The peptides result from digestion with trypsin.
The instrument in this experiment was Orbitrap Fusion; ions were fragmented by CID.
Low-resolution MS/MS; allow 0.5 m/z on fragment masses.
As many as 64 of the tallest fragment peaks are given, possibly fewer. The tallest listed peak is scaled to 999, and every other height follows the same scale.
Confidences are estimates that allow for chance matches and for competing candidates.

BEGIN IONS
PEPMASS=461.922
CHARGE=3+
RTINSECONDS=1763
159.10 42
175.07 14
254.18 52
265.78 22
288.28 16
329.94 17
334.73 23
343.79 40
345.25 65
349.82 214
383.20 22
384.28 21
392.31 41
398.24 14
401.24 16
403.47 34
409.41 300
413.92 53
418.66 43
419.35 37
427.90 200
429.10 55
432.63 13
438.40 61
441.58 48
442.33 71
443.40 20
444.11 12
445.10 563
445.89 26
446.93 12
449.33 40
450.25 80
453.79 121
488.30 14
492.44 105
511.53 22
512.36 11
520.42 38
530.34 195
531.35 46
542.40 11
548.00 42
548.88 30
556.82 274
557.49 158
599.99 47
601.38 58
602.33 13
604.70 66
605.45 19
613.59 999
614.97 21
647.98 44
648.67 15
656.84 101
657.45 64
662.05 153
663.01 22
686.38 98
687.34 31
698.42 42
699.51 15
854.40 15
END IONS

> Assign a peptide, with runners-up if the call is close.
ASLEREPAANGLR
Confidence in the match: 99%

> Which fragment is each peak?
b2 = 159.10 | b3-H2O = 254.18 | b6++ = 343.79 | y3 = 345.25 | y7++ = 349.82 | b7++ = 392.31 | b4 = 401.24 | y11+++ = 409.41 | b8++ = 427.90 | y9++ = 492.44 | b10++ = 520.42 | y5 = 530.34 | y5 iso1 = 531.35 | y10++ = 556.82 | y6 = 601.38 | y6 iso1 = 602.33 | y11++ = 613.59 | y12++ = 656.84 | b6 = 686.38 | b6 iso1 = 687.34 | y7 = 698.42 | y7 iso1 = 699.51